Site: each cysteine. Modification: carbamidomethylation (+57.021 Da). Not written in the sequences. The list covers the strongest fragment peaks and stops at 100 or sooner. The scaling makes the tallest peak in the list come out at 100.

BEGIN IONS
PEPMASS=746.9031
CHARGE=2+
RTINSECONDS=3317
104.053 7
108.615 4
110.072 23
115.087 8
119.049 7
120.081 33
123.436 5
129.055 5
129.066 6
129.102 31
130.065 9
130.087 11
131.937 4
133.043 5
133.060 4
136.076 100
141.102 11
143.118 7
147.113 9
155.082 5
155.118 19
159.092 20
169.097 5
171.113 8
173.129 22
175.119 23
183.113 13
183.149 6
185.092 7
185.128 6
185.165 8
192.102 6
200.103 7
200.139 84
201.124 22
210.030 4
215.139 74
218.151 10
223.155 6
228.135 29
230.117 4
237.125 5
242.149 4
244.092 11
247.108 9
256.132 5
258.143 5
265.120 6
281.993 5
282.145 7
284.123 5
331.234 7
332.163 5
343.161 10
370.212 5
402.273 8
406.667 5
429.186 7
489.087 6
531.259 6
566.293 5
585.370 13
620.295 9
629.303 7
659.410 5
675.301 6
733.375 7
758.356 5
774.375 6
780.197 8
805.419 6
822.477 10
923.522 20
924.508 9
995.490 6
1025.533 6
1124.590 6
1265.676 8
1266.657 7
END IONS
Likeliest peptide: NIDQVTYSVAALAK - 0.99
Molecular formula: C66H109N17O22 | Calculated mass: 1491.7933 Da | Mass error: -1.1 ppm | Explained intensity: 39% | Protein match: Myosin motor domain-containing protein (RRG08_031739, A0AAE0ZF02) | Protein positions: 364-377 | Measured neutral mass: 1491.792 Da
Fragment matches: 129.102 y1-H2O | 130.087 y1-NH3 | 136.076 Y immonium | 147.113 y1 | 200.139 a2 | 201.124 y2-NH3 | 218.151 y2 | 228.135 b2 | 242.149 internal VAA | 258.143 internal SVA | 331.234 y3 | 343.161 b3 | 402.273 y4 | 659.410 y7 | 822.477 y8 | 923.522 y9 | 1265.676 y12

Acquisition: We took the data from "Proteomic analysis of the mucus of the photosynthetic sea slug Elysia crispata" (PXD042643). The material is from Elysia crispata. Mucus extracted in Tris/urea/SDS buffer, reduced, alkylated, acetone-precipitated; SDS-PAGE, in-gel trypsin digestion; nanoLC (EASY-Spray C18, 120 min gradient) on Q Exactive Orbitrap MS/MS. Recorded for this sample: material: mucus; time: adult. enzyme=trypsin. The instrument in this experiment was Q Exactive; ions were fragmented by HCD.